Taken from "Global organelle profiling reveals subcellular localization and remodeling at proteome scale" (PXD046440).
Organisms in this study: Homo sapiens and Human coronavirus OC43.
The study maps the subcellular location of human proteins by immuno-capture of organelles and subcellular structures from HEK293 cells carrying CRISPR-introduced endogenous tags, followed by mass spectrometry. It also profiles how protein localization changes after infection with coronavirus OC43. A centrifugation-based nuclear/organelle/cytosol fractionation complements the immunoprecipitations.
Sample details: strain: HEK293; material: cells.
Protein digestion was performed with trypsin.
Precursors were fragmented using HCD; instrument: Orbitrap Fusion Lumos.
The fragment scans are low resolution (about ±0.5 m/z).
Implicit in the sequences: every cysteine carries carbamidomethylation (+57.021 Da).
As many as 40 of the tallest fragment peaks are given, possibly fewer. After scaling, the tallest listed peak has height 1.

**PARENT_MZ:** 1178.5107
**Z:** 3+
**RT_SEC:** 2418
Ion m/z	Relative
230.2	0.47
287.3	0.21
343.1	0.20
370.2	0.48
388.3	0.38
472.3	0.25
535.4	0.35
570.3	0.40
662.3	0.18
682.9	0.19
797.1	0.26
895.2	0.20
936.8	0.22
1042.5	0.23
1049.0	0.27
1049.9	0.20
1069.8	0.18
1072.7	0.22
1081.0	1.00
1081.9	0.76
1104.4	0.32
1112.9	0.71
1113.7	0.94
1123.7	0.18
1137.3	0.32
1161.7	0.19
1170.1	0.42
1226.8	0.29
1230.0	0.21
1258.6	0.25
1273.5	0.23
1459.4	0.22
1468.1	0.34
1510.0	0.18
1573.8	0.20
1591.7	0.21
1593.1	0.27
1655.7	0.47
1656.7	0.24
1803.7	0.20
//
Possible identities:
1. NDGTFSDTSSAIIPSTHM(ox)PDANSEFSSGEIQM(ox)K	0.90
Monoisotopic mass: 3532.5246 Da | Error: -4.1 ppm | Matched intensity: 32% | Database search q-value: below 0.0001 | Protein: Rab11 family-interacting protein 2 (RAB11FIP2, Q7L804) | Location: 176-208 | Measured neutral mass: 3532.510 Da | Order taken from the database: N1-D2, F5-I13, P14-M18, P19-N22, S23-E24, F25-E29, I30-K33
Interpreted peaks: 230.2 (b2); 287.3 (b3); 370.2 (b4-18); 388.3 (b4); 535.4 (y4); 1042.5 (y9); 1072.7 (b21-18^2); 1112.9 (y20^2); 1258.6 (y11); 1573.8 (y29^2); 1655.7 (y15); 1656.7 (y15 13C)